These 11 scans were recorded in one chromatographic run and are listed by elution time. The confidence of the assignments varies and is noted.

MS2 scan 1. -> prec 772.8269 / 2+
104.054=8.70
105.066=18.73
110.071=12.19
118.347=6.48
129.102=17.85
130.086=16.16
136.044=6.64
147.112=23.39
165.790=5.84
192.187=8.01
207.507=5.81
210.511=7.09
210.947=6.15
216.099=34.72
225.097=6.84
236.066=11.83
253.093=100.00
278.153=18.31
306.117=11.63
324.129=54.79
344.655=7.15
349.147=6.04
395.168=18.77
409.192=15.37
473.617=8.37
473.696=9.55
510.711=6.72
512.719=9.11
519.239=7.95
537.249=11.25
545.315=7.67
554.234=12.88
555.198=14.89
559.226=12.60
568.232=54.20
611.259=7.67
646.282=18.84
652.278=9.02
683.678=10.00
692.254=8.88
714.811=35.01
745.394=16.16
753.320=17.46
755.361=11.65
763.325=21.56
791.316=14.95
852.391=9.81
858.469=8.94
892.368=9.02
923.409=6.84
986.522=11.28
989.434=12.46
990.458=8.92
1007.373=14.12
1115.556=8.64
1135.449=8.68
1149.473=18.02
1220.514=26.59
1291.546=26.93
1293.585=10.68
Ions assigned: 147.112 is y1, 278.153 is y2, 409.192 is y3, 537.249 is y4, 652.278 is y5, 753.320 is y6, 852.391 is y7, 1149.473 is y9, 1220.514 is y10, 1291.546 is y11, 646.282 is y11(2+), 714.811 is y12(2+), 253.093 is b2, 324.129 is b3, 395.168 is b4, 555.198 is b5, 692.254 is b6, 791.316 is b7, 892.368 is b8, 1135.449 is b10, 568.232 is b10(2+), 129.102 is y1-18, 130.086 is y1-17, 519.239 is y4-18, 306.117 is b3-18, 559.226 is b10-18(2+), 225.097 is a2, 763.325 is prec-18(2+), 104.054 is imm. M, 110.071 is imm. H
Interpretation: DHAAC[+57.0215]HVTDQMMK selected as M+1
Estimated confidence: near certain
PTMs: carbamidomethylation on C5
Monoisotopic mass: 1542.6378 Da
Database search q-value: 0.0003

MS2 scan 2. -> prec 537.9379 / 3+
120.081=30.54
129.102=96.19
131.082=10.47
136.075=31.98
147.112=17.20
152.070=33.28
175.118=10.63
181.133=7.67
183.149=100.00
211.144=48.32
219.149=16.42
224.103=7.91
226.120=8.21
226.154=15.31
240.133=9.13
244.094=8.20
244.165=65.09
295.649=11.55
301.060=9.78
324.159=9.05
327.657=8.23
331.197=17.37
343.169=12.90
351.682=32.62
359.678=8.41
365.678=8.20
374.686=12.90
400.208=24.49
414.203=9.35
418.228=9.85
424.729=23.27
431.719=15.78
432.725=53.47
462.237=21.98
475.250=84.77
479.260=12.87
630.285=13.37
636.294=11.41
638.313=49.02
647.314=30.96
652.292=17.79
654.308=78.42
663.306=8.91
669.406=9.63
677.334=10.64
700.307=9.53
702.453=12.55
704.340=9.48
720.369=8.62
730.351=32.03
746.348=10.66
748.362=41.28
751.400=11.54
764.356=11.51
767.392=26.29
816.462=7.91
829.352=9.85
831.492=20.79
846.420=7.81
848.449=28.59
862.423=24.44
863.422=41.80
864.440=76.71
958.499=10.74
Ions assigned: none
Interpretation: unknown

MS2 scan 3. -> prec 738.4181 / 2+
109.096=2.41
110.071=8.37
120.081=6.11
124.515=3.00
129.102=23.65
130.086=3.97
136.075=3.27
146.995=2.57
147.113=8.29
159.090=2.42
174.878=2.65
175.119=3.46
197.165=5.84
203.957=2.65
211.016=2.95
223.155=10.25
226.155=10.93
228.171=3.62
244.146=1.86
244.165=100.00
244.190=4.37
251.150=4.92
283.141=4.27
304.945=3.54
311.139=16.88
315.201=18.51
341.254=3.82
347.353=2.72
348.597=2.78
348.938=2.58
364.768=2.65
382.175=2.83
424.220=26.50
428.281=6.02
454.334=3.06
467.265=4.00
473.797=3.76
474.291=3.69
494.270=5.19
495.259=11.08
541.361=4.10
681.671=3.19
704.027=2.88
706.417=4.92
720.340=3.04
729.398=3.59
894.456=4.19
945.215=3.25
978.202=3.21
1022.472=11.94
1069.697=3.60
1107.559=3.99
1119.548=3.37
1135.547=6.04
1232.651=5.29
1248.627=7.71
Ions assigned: 147.113 is y1, 244.165 is y2, 1022.472 is y9, 1135.547 is y10, 1248.627 is y11, 228.171 is b2, 341.254 is b3, 454.334 is b4, 541.361 is b5, 1119.548 is b10, 1232.651 is b11, 129.102 is y1-18, 130.086 is y1-17, 226.155 is y2-18, 494.270 is b9-17(2+), 729.398 is prec-18(2+)
Interpretation: KVILSSQTM[+15.9949]DIPK
Estimated confidence: very likely
PTMs: oxidation on M9
Monoisotopic mass: 1474.8065 Da
Mass error: +10.2 ppm
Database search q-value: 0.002

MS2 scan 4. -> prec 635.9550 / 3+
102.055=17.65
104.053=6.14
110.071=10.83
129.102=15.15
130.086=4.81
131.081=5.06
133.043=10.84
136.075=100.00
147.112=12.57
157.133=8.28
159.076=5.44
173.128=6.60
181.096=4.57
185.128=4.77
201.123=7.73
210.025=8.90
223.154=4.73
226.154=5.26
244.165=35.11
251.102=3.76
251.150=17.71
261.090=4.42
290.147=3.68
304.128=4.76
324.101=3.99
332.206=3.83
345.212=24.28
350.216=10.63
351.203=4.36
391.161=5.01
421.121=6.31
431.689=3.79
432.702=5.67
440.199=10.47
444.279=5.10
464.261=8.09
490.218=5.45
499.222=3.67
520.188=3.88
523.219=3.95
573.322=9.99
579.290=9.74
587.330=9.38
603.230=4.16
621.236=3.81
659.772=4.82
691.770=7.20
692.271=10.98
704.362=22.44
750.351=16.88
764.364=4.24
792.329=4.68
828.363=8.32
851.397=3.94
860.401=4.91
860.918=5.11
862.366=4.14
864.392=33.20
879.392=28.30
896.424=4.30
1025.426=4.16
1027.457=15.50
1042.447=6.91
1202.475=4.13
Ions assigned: 147.112 is y1, 244.165 is y2, 345.212 is y3, 444.279 is y4, 573.322 is y5, 704.362 is y6, 864.392 is y7, 432.702 is y7(2+), 1027.457 is y8, 251.150 is b2, 350.216 is b3, 464.261 is b4, 579.290 is b5, 290.147 is b5(2+), 750.351 is b7, 879.392 is b8, 440.199 is b8(2+), 1042.447 is b9, 1202.475 is b10, 129.102 is y1-18, 130.086 is y1-17, 226.154 is y2-18, 332.206 is b3-18, 862.366 is b8-17, 431.689 is b8-17(2+), 1025.426 is b9-17, 223.154 is a2, 851.397 is a8, 173.128 is VT-28 internal, 201.123 is VT internal, 261.090 is ME internal, 324.101 is YC[+57.0215] internal, 421.121 is C[+57.0215]ME internal, 520.188 is C[+57.0215]MEV internal, 102.055 is imm. E, 104.053 is imm. M, 110.071 is imm. H, 133.043 is imm. C(cam), 136.075 is imm. Y
Interpretation: HLVNN[+0.9840]GNEYC[+57.0215]MEVTPK
Estimated confidence: near certain
PTMs: deamidation on N5 and carbamidomethylation on C10
Monoisotopic mass: 1904.8397 Da
Mass error: +1.8 ppm
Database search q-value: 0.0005

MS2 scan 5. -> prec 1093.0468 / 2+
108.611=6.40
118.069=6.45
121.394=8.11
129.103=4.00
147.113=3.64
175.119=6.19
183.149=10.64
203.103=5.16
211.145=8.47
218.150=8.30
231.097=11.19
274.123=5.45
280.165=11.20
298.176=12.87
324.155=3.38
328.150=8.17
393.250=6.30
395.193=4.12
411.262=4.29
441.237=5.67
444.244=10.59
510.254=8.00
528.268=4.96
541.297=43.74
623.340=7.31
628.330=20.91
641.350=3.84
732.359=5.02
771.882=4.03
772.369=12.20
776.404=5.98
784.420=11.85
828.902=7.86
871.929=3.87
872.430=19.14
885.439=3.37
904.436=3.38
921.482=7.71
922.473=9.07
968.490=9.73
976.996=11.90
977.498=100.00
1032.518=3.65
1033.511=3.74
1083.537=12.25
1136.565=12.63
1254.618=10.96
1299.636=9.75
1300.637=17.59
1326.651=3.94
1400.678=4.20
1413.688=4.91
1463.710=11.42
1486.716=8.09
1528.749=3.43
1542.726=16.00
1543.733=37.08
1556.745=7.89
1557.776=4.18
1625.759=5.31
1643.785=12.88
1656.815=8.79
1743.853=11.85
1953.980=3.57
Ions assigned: 147.113 is y1, 218.150 is y2, 444.244 is y4, 541.297 is y5, 628.330 is y6, 784.420 is y8, 921.482 is y9, 1300.637 is y12, 1486.716 is y13, 1543.733 is y14, 772.369 is y14(2+), 1656.815 is y15, 828.902 is y15(2+), 1743.853 is y16, 872.430 is y16(2+), 1953.980 is y18, 977.498 is y18(2+), 231.097 is b2, 328.150 is b3, 441.237 is b4, 528.268 is b5, 641.350 is b6, 1556.745 is b14, 1643.785 is b15, 129.103 is y1-18, 904.436 is y9-17, 1032.518 is y10-18, 1033.511 is y10-17, 968.490 is y18-18(2+), 510.254 is b5-18, 623.340 is b6-18, 1625.759 is b15-18, 203.103 is a2, 1528.749 is a14, 1083.537 is prec-18(2+), 183.149 is PL-28 internal, 211.145 is PL internal, 280.165 is PLS-18 internal, 298.176 is PLS internal, 324.155 is PPE internal, 395.193 is PPEA internal, 411.262 is PLSI internal
Interpretation: TEPLSIGWYSQ[+0.9840]HGVSPPEAK selected as M+1
Estimated confidence: very likely
PTMs: deamidation on Q11
Monoisotopic mass: 2183.0535 Da

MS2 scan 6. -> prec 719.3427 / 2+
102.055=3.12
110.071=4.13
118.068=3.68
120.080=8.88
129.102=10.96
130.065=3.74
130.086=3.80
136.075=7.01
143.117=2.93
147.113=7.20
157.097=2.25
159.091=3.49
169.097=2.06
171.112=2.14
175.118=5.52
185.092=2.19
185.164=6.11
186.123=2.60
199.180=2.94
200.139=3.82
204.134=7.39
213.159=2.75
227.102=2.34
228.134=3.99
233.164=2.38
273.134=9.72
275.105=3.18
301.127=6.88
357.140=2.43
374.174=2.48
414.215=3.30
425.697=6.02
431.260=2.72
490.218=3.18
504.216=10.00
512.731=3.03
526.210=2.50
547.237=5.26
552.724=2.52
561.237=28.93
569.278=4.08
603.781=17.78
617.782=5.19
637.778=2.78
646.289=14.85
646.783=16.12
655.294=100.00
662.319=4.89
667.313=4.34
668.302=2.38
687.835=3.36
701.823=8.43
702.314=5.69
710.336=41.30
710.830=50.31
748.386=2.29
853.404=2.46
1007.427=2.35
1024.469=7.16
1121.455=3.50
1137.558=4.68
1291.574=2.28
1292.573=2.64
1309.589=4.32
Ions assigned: 147.113 is y1, 204.134 is y2, 431.260 is y4, 853.404 is y8, 1024.469 is y10, 512.731 is y10(2+), 1137.558 is y11, 569.278 is y11(2+), 662.319 is y12(2+), 301.127 is b2, 414.215 is b3, 1007.427 is b9, 1121.455 is b10, 1291.574 is b12, 129.102 is y1-18, 130.086 is y1-17, 186.123 is y2-18, 667.313 is b6-17, 273.134 is a2, 710.336 is prec-18(2+), 710.830 is prec-17(2+), 159.091 is imm. W, 1292.573 is b12 M+1
Interpretation: NWIGNVGVENIGK + a calcium ion in place of two protons (+37.947 Da) (site open)
Estimated confidence: very likely

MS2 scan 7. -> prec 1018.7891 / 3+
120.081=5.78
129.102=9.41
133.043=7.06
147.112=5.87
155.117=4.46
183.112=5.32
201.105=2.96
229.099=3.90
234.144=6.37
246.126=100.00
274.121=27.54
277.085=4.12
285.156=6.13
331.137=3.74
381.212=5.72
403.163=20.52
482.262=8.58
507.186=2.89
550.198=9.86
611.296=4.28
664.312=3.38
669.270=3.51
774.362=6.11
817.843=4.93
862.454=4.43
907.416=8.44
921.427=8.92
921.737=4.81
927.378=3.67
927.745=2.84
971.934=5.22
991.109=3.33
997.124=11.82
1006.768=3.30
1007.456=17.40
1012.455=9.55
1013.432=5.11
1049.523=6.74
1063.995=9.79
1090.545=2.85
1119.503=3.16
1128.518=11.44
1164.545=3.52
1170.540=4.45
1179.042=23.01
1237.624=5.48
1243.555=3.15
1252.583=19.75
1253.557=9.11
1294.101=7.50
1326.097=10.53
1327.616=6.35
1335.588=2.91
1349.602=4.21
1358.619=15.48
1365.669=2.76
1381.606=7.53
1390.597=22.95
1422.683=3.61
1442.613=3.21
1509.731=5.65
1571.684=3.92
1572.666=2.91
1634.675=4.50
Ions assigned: 147.112 is y1, 234.144 is y2, 381.212 is y3, 482.262 is y4, 611.296 is y5, 774.362 is y6, 921.427 is y7, 1049.523 is y8, 1164.545 is y9, 1327.616 is y10, 664.312 is y10(2+), 1571.684 is y12, 907.416 is y14(2+), 971.934 is y15(2+), 1007.456 is y16(2+), 1063.995 is y17(2+), 1128.518 is y18(2+), 1179.042 is y19(2+), 1252.583 is y20(2+), 1326.097 is y21(2+), 274.121 is b2, 403.163 is b3, 550.198 is b4, 129.102 is y1-18, 1119.503 is y18-18(2+), 1294.101 is y21-64(2+), 1381.606 is y22-18(2+), 133.043 is a1, 246.126 is a2, 1012.455 is prec-18(3+), 277.085 is EM[+15.9949] internal, 120.081 is imm. F
Interpretation: C[+57.0215]IEM[+15.9949]FTEIAENKEDYDKFYETFSK selected as M+1
Estimated confidence: near certain
PTMs: carbamidomethylation on C1 and oxidation on M4
Monoisotopic mass: 3052.3358 Da
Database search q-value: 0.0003

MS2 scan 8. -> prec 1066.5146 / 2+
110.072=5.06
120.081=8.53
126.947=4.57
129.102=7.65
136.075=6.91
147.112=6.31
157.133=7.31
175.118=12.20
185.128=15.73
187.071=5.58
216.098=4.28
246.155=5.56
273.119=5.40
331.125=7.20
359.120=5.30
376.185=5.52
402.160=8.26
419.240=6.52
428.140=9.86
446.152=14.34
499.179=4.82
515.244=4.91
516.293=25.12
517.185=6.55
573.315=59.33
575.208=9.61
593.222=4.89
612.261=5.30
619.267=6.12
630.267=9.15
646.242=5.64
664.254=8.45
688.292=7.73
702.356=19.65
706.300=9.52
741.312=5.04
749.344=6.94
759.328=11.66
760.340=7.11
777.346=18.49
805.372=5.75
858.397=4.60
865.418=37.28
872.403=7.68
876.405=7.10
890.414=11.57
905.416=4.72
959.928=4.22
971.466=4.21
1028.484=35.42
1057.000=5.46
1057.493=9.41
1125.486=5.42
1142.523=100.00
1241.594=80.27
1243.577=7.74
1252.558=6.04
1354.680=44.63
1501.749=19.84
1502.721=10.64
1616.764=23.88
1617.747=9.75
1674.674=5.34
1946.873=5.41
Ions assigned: 175.118 is y1, 419.240 is y3, 516.293 is y4, 573.315 is y5, 702.356 is y6, 865.418 is y7, 1028.484 is y8, 1142.523 is y9, 1241.594 is y10, 1354.680 is y11, 1501.749 is y12, 1616.764 is y13, 1946.873 is y17, 185.128 is b2, 515.244 is b6, 630.267 is b7, 777.346 is b8, 890.414 is b9, 1125.486 is y9-17, 612.261 is b7-18, 759.328 is b8-18, 872.403 is b9-18, 971.466 is b10-18, 157.133 is a2, 749.344 is a8, 1057.000 is prec-18(2+), 1057.493 is prec-17(2+), 187.071 is GE internal, 216.098 is ASG internal, 273.119 is ASGG internal, 331.125 is SGGE internal, 359.120 is GGED internal, 376.185 is DFL internal, 120.081 is imm. F, 136.075 is imm. Y
Interpretation: IASGGEDFLVNYYEGPPFR selected as M+1
Estimated confidence: near certain
PTMs: none
Monoisotopic mass: 2130.0058 Da
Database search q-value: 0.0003

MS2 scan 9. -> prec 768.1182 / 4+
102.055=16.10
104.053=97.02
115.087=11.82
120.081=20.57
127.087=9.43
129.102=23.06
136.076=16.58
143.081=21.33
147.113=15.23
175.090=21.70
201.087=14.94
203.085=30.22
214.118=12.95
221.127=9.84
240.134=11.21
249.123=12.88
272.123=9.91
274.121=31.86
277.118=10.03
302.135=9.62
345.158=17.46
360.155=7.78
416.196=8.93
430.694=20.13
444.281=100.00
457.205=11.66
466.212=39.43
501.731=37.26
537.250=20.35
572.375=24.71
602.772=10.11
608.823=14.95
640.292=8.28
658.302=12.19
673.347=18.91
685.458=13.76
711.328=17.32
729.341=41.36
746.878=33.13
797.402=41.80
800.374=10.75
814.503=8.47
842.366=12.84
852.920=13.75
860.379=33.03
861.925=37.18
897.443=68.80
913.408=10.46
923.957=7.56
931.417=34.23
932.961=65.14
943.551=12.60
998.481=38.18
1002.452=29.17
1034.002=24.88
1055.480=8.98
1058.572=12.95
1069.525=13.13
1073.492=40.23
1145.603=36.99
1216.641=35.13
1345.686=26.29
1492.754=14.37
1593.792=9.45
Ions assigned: 147.113 is y1, 444.281 is y4, 572.375 is y5, 685.458 is y6, 814.503 is y7, 943.551 is y8, 1058.572 is y9, 1145.603 is y10, 1216.641 is y11, 608.823 is y11(2+), 1345.686 is y12, 673.347 is y12(2+), 1492.754 is y13, 746.878 is y13(2+), 1593.792 is y14, 797.402 is y14(2+), 861.925 is y15(2+), 897.443 is y16(2+), 932.961 is y17(2+), 998.481 is y18(2+), 1034.002 is y19(2+), 1069.525 is y20(2+), 658.302 is b6, 729.341 is b7, 860.379 is b8, 430.694 is b8(2+), 931.417 is b9, 466.212 is b9(2+), 1002.452 is b10, 501.731 is b10(2+), 1073.492 is b11, 537.250 is b11(2+), 602.772 is b12(2+), 129.102 is y1-18, 852.920 is y15-18(2+), 923.957 is y17-18(2+), 240.134 is b2-18, 640.292 is b6-18, 711.328 is b7-18, 842.366 is b8-18, 913.408 is b9-18, 457.205 is b9-18(2+), 1055.480 is b11-18, 102.055 is a1, 115.087 is AA-28 internal, 143.081 is AA internal, 175.090 is AM-28 internal, 201.087 is EA internal, 203.085 is AM internal, 214.118 is AAA internal, 221.127 is TF-28 internal, 249.123 is TF internal, 272.123 is EAA internal, 274.121 is AAM internal, 277.118 is FE internal, 302.135 is AET internal, 345.158 is AAAM internal, 104.053 is imm. M, 120.081 is imm. F
Interpretation: EKEEAAAMAAAMAAETFEASDEELKPSIK selected as M+1
Estimated confidence: near certain
PTMs: none
Monoisotopic mass: 3067.4366 Da
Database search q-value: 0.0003

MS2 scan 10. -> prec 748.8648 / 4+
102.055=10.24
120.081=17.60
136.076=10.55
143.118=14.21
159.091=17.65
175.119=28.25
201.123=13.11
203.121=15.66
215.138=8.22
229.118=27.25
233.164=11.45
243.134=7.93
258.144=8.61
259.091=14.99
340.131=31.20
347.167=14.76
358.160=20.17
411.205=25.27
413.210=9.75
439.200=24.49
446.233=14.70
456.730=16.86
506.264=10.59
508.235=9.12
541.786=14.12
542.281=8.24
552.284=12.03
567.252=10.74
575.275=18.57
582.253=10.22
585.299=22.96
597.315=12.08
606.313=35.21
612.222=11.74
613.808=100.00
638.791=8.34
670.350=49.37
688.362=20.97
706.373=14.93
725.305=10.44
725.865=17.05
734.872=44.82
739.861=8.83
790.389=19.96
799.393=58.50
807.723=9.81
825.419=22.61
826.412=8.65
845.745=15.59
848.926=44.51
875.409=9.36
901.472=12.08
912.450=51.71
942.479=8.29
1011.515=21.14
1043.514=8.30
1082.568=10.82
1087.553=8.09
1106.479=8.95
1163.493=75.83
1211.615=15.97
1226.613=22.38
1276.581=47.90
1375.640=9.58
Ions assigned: 175.119 is y1, 347.167 is y3, 446.233 is y4, 575.275 is y5, 688.362 is y6, 825.419 is y7, 413.210 is y7(2+), 912.450 is y8, 456.730 is y8(2+), 1011.515 is y9, 506.264 is y9(2+), 1082.568 is y10, 541.786 is y10(2+), 585.299 is y11(2+), 1226.613 is y12, 613.808 is y12(2+), 670.350 is y13(2+), 734.872 is y14(2+), 799.393 is y15(2+), 848.926 is y16(2+), 807.723 is y23(3+), 725.865 is y14-18(2+), 790.389 is y15-18(2+), 340.131 is b3-18, 439.200 is b4-18, 552.284 is b5-18, 875.409 is b8-18, 1106.479 is b10-18, 1163.493 is b11-18, 582.253 is b11-18(2+), 1276.581 is b12-18, 638.791 is b12-18(2+), 1375.640 is b13-18, 102.055 is a1, 201.123 is VE-28 internal, 215.138 is EL-28 internal, 229.118 is VE internal, 243.134 is EL internal, 258.144 is LGS internal, 259.091 is EE internal, 358.160 is VEE internal
Interpretation: EPMVIGHEC[+57.0215]AGIVEELGSAVSHLEVGDR selected as M+2
Estimated confidence: near certain
PTMs: carbamidomethylation on C9
Monoisotopic mass: 2989.4274 Da
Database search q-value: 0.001

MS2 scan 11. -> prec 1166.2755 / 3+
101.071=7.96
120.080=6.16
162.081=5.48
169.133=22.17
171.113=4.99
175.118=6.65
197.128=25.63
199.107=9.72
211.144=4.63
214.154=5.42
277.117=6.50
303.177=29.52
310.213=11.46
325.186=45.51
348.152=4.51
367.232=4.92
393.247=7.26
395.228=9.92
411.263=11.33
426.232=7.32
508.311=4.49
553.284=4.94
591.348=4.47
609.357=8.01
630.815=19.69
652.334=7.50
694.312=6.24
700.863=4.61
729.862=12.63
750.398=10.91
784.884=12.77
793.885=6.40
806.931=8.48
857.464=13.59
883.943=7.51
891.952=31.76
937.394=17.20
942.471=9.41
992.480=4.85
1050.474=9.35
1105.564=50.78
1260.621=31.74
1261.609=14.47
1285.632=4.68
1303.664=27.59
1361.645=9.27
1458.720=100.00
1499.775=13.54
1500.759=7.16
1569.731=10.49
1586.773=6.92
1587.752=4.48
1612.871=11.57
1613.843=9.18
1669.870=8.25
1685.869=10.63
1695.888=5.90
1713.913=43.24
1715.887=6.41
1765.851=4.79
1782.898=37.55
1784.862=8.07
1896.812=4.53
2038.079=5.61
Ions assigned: 175.118 is y1, 303.177 is y2, 694.312 is y5, 937.394 is y7, 1050.474 is y8, 1260.621 is y10, 630.815 is y10(2+), 1458.720 is y12, 729.862 is y12(2+), 1586.773 is y13, 793.885 is y13(2+), 1782.898 is y15, 891.952 is y15(2+), 942.471 is y16(2+), 277.117 is b2, 348.152 is b3, 992.480 is b8, 1105.564 is b9, 553.284 is b9(2+), 1303.664 is b11, 652.334 is b11(2+), 700.863 is b12(2+), 1499.775 is b13, 750.398 is b13(2+), 1612.871 is b14, 806.931 is b14(2+), 1713.913 is b15, 857.464 is b15(2+), 2038.079 is b18, 1569.731 is y13-17, 784.884 is y13-18(2+), 1765.851 is y15-17, 1695.888 is b15-18, 169.133 is PV-28 internal, 171.113 is PT-28 internal, 197.128 is PV internal, 199.107 is PT internal, 211.144 is IP internal, 310.213 is PVI internal, 325.186 is PVQ internal, 395.228 is PTPV internal, 426.232 is TPVQ internal, 508.311 is PVIPT internal, 609.357 is PTPVLT internal, 101.071 is imm. Q, 120.080 is imm. F
Interpretation: FEAYERPVIPTPVLTPVQPTPLINEFEDQR selected as M+1
Estimated confidence: near certain
PTMs: none
Monoisotopic mass: 3494.8086 Da
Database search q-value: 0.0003

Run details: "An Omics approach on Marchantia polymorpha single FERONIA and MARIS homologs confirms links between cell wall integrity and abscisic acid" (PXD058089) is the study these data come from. The biological source of the sample is Marchantia polymorpha. Sample details: run type: fraction series; material: thallus with rhizoids; pooled conditions: Tak-1, Tak-2, Mpfer-1, Mpmri-1; extract: strong cation exchange fractionation; fraction: SCX fraction 8. Digested with trypsin. Spectra were recorded on Q Exactive Plus using HCD fragmentation.